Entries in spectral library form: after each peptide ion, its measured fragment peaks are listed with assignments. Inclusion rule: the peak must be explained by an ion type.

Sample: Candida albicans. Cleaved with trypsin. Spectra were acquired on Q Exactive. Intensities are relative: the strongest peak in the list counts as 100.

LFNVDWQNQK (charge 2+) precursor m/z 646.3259
120.08; 100 <F immonium>
233.17; 77 <a2>
818.38; 61 <y6>
129.10; 50 <y1-H2O>
1031.48; 34 <y8>
703.36; 28 <y5>
375.20; 27 <b3>
261.16; 25 <b2>
389.22; 25 <y3>
917.44; 24 <y7>
186.12; 21 <internal NV-CO>
257.16; 17 <y2-H2O>
500.24; 13 <y4-NH3>
130.09; 13 <y1-NH3>
147.11; 13 <y1>
258.15; 12 <y2-NH3>
262.12; 11 <internal FN>
101.07; 8 <Q immonium>
243.11; 8 <internal QN>
214.12; 7 <internal NV>
517.27; 7 <y4>
Posterior probability: 99%

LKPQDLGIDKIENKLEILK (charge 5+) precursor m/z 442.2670
1342.80; 100 <y11>
1512.90; 94 <y13>
341.15; 70 <internal PQD>
615.41; 49 <y5>
1099.68; 48 <y9>
2094.23; 45 <y18>
226.12; 36 <internal PQ>
502.32; 35 <y4>
582.32; 33 <b5>
1227.77; 30 <y10>
986.60; 29 <y8>
260.20; 27 <y2>
968.57; 27 <y8-H2O>
1966.12; 22 <y17>
469.24; 21 <internal KPQD>
244.13; 15 <internal DK>
373.28; 14 <y3>
2077.19; 14 <y18-NH3>
1852.04; 12 <y16-NH3>
242.19; 12 <b2>
1324.78; 10 <y11-H2O>
484.32; 10 <y4-H2O>
857.54; 9 <y7>
226.16; 9 <internal KP>
356.22; 8 <internal LEI>
565.30; 7 <b5-NH3>
448.27; 7 <y11^3>
511.25; 7 <internal PQDLG>
743.50; 7 <y6>
171.11; 7 <internal LG>
339.20; 6 <b6-H2O^2>
429.28; 5 <y7^2>
Posterior probability: 99%

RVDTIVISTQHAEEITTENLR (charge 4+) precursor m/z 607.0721
684.41; 100 <b6>
632.34; 65 <y5>
585.34; 64 <b5>
733.39; 62 <y6>
175.12; 53 <y1>
472.26; 49 <b4>
1104.56; 34 <y9>
790.41; 33 <b14^2>
725.90; 31 <b13^2>
1175.60; 28 <y10>
661.37; 27 <b12^2>
531.29; 26 <y4>
713.36; 23 <b19^3>
625.85; 19 <b11^2>
288.21; 18 <y2>
371.20; 16 <b3>
Posterior probability: 99%